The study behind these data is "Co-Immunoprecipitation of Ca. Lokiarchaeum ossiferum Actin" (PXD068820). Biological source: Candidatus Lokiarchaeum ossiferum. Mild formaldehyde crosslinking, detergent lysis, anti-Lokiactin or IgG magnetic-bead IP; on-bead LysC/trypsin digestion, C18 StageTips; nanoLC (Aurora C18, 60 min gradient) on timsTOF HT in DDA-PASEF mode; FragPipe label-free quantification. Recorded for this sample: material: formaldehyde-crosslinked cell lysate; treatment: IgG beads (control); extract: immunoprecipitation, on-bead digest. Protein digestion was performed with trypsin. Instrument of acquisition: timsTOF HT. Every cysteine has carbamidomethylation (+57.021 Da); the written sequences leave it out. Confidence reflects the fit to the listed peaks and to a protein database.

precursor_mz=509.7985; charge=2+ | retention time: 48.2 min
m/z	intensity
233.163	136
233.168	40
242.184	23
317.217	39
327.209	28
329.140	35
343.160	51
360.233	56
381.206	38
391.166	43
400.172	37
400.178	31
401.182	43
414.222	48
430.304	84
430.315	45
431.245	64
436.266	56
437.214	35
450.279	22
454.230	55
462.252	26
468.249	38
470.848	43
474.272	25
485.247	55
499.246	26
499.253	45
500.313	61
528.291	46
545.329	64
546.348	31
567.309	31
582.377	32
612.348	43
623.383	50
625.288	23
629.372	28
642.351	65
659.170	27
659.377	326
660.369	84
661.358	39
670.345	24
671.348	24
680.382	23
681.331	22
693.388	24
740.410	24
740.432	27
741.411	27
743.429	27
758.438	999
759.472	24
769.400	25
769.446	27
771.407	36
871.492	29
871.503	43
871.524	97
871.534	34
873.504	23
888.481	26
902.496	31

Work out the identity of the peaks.
317.217 [y(3) +GLK]; 430.304 [y(4) +L]; 545.329 [y(5) +D]; 659.377 [y(6) +N]; 758.438 [y(7) +V]; 871.524 [y(8) +L]; 436.266 [y(8)²⁺]; 360.233 [b(3) +FLV]; 474.272 [b(4) +N]; 242.184 [y(2)-H2O]; 642.351 [y(6)-NH3]; 740.432 [y(7)-H2O]; 741.411 [y(7)-NH3]; 233.163 [a(2)]; 343.160 [internal NDL]

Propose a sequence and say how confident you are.
FLVNDLGLK
Confidence: 0.99

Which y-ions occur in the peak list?
y3, y4, y5, y6, y7 and y8.

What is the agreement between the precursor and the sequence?
m/z calculated: 509.8002. Resulting error: -3.4 ppm.

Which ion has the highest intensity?
mz=758.438; ion=y(7); description=the last 7 residues (VNDLGLK), charge 1+

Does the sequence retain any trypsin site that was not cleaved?
Missed sites: 0.